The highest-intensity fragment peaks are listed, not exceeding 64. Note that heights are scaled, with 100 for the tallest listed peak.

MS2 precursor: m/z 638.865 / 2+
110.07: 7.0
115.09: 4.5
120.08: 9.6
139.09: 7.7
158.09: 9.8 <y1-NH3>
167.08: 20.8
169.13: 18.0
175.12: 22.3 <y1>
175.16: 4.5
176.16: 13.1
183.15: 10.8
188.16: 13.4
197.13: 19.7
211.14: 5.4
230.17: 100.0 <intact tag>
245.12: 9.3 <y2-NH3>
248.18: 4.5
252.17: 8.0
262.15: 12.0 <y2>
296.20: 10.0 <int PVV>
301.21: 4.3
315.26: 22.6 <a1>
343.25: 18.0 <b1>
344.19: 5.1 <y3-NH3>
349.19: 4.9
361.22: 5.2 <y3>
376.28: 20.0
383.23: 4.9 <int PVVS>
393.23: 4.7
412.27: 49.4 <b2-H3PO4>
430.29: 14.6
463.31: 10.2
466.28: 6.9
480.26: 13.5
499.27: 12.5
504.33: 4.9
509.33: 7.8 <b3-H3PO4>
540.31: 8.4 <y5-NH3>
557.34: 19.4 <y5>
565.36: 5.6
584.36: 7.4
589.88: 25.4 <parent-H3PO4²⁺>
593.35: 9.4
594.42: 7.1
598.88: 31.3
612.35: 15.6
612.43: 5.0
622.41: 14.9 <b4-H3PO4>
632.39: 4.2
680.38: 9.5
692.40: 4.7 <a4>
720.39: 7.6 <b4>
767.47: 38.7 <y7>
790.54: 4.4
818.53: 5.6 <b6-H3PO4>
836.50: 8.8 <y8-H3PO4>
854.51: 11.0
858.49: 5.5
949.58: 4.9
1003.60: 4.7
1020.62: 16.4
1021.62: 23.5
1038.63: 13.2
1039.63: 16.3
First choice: [+229.1629]-LS[+79.9663]PLPVVSR [0.99]
PTMs: a TMT 6/10/11-plex tag on the N-terminus and phosphorylation on S2
Bonds covered: 6 of 8
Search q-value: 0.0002
Order not fixed by the main ion series: P3-L4, P5-V6

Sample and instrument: This one is from Homo sapiens. Protein digestion was performed with trypsin. Which instrument? Q Exactive.